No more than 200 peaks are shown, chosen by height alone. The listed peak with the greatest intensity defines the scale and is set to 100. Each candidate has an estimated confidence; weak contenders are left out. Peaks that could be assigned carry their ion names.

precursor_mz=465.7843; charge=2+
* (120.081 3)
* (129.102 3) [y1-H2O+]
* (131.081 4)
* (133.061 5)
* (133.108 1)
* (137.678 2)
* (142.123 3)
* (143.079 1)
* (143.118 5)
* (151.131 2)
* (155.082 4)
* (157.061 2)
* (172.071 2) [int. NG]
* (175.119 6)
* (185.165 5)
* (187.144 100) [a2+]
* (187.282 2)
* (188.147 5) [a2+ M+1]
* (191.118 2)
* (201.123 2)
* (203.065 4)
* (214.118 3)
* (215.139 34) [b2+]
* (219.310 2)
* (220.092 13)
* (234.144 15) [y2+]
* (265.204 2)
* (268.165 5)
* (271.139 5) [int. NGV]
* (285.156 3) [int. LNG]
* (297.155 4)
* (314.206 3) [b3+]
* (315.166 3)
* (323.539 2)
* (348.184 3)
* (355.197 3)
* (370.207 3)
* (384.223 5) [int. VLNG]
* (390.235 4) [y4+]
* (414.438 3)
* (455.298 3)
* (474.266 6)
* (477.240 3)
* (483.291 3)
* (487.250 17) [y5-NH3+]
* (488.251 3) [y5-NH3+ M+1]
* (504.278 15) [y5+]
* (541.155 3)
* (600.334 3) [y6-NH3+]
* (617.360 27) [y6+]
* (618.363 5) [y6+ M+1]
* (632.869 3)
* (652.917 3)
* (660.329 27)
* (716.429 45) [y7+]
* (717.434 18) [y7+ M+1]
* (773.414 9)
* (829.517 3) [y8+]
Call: TLVLNGVSK [99%]
Elemental formula: C41H75N11O13
Calculated mass: 929.5546 Da
Backbone bonds with an ion: 6 of 8
From protein: Aminotransferase (THSYN_18730, A0A2K8UB22)
Residues: 232-240
Residues whose order the peaks leave open: G6-V7, S8-K9

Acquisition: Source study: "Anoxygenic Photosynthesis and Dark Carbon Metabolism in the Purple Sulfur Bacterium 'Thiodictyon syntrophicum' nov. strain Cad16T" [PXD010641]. In terms of species, the sample is from Candidatus Thiodictyon syntrophicum str. Cad16. Recorded for this sample: strain: Cad16T; genome: GCA_002813775.1; material: cells from in situ dialysis bag culture; medium: autotrophic Pfennig's medium II; setting: Lake Cadagno chemocline, in situ. Digestion was done with trypsin. Tandem mass spectra were obtained on Q Exactive by means of HCD fragmentation.